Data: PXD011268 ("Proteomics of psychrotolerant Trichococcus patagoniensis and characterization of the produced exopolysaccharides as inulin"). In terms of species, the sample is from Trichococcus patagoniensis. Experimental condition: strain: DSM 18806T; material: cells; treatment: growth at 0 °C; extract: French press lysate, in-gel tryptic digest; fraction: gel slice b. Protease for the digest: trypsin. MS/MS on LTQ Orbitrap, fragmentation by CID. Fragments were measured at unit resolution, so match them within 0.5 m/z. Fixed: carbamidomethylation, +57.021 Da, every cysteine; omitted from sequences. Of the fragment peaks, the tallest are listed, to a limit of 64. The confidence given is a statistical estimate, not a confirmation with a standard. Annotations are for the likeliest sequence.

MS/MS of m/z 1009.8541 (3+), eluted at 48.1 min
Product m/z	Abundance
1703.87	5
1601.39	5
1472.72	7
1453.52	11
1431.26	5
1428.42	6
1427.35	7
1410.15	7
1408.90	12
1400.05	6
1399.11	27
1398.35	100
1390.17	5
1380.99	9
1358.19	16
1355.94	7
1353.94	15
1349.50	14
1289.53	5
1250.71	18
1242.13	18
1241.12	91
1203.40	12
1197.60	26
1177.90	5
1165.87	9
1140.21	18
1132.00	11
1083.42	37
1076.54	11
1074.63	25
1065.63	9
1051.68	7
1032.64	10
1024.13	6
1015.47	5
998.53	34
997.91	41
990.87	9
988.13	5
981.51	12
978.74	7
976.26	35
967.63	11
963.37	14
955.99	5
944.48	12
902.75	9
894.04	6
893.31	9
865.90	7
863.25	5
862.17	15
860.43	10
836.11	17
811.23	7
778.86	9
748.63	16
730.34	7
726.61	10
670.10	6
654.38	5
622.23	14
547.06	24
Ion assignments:
547.06: y5
862.17: y8 +NNS
963.37: y9 +T
1076.54: y10 +L
955.99: y17²⁺
1203.40: y21²⁺
778.86: b14²⁺
1703.87: b15 +M[+15.9949]
902.75: b16²⁺ +T
976.26: b17²⁺ +F
1083.42: b19²⁺ +LT
1197.60: b21²⁺ +NN
1241.12: b22²⁺ +S
1289.53: b23²⁺ +P
1398.35: b25²⁺ +FA
1427.35: b26²⁺ +G
730.34: y7-H2O
1453.52: y13-H2O
1250.71: y22-H2O²⁺
894.04: b16-H2O²⁺
967.63: b17-H2O²⁺
1024.13: b18-H2O²⁺
1074.63: b19-H2O²⁺
1132.00: b20-NH3²⁺ or b20-H2O²⁺
863.25: y8 iso1
Sequence: EALPVLHIDEPTLQM[+15.9949]TFLTNNSPFAGR (99%)
Modifications: oxidation on M15
Theoretical neutral mass: 3026.5172 Da
Precursor error: +7.7 ppm
Share of listed intensity explained: 53%
Bond coverage: 13 of 26
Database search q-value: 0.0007
Protein's organism: Trichococcus patagoniensis
Neutral mass: 3026.540 Da